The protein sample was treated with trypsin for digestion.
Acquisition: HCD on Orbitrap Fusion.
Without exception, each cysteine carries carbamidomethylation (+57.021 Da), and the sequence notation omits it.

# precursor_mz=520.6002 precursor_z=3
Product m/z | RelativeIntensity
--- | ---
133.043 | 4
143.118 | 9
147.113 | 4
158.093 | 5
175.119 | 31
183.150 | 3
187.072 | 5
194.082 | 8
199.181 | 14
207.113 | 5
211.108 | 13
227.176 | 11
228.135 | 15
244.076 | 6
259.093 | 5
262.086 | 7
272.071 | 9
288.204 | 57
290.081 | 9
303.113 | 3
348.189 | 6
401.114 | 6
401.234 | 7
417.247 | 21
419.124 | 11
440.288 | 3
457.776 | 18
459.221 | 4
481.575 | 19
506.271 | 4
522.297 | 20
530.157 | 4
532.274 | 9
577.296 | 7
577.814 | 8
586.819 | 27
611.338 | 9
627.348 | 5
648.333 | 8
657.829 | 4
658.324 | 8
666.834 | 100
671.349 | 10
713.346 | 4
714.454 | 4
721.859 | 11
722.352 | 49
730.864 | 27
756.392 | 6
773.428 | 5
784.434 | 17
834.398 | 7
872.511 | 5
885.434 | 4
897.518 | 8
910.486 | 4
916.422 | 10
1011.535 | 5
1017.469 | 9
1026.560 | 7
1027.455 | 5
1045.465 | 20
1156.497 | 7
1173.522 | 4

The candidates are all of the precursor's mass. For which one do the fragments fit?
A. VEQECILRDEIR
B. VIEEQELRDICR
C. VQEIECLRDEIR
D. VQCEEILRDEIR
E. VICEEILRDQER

Final answer: D, VQCEEILRDEIR. Matched b and y fragment ions: 7 for A, 2 for B, 8 for C, 11 for D and 2 for E.

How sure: confident, 99%
Marked peaks:
133.043 immonium C(cam)
158.093 y(1)-NH3
175.119 y(1)
211.108 b(2)-NH3
228.135 b(2)
259.093 internal-EE
262.086 internal-CE-CO
272.071 internal-CE-H2O
288.204 y(2)
290.081 internal-CE
401.114 internal-CEE-H2O
401.234 y(6)++
417.247 y(3)
419.124 internal-CEE
457.776 y(7)++
522.297 y(8)++
532.274 y(4)
577.814 y(9)-H2O++
586.819 y(9)++
657.829 y(10)-H2O++
658.324 y(10)-NH3++
666.834 y(10)++
671.349 y(5)-NH3
721.859 y(11)-H2O++
722.352 y(11)-NH3++
730.864 y(11)++
784.434 y(6)-NH3
897.518 y(7)-NH3
1026.560 y(8)-NH3
Probable co-eluting peptide: IIVNMGVGEATQNSK, charge 3, m/z 520.94; its peaks: y(1) 147.113, b(2) 227.176, y(3) 348.189, b(4) 440.288, y(5) 577.296, y(6) 648.333, y(8) 834.398